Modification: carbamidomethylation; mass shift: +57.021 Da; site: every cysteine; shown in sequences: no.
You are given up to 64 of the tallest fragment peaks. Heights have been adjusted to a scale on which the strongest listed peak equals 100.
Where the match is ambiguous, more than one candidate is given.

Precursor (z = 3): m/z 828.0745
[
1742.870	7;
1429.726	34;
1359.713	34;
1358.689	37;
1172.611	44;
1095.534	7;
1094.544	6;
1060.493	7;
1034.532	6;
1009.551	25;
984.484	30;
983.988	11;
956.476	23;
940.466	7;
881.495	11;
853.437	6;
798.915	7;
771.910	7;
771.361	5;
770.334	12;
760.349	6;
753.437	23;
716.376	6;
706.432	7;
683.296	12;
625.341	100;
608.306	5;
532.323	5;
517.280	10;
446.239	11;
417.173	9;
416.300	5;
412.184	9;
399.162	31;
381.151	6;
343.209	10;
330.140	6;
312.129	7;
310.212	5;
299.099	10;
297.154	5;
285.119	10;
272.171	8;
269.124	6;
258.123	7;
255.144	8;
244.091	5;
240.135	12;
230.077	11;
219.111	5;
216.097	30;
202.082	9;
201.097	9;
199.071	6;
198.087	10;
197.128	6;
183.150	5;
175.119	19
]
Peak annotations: {"y1 +R": 175.119, "y2 +P": 272.171, "y3 +A": 343.209, "y6 +PGQ": 625.341, "y7 +K": 753.437, "y8 +Q": 881.495, "y9 +Q": 1009.551, "y10 +Y": 1172.611, "y11 +W": 1358.689, "y12 +A": 1429.726, "y13²⁺ +L": 771.910, "y14²⁺ +Y": 853.437, "y16²⁺ +SS": 940.466, "y17²⁺ +S": 983.988, "b2 +[+43.0058]-AS": 202.082, "b3 +Q": 330.140, "b4 +S": 417.173, "y2-NH3": 255.144, "y6-NH3": 608.306, "b3-H2O": 312.129, "b4-H2O": 399.162, "internal-SQ-H2O": 198.087, "internal-SQ": 216.097, "internal-AW": 258.123, "internal-QAP": 297.154}
Best candidate: [+43.0058]-ASQSVSSSYLAWYQQKPGQAPR (0.99)
Mods: carbamylation on the N-terminus | Elemental formula: C109H164N32O35 | Calculated monoisotopic mass: 2481.2037 Da | Explained intensity: 60% | Cleavages seen: 17 of 21 | Species: Homo sapiens | Neutral mass: 2481.202 Da | Residues whose order the peaks leave open: A1-S2, P17-Q19

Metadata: The specimen is from Homo sapiens. Recorded for this sample: material: lung tissue; clinical group: lung squamous cell carcinoma tumor; method: label-free LC-MS/MS, Q Exactive, basic reversed-phase fractionation; fraction: bRPLC fraction 07. Proteins were cut into peptides with trypsin. Fragmentation type: HCD.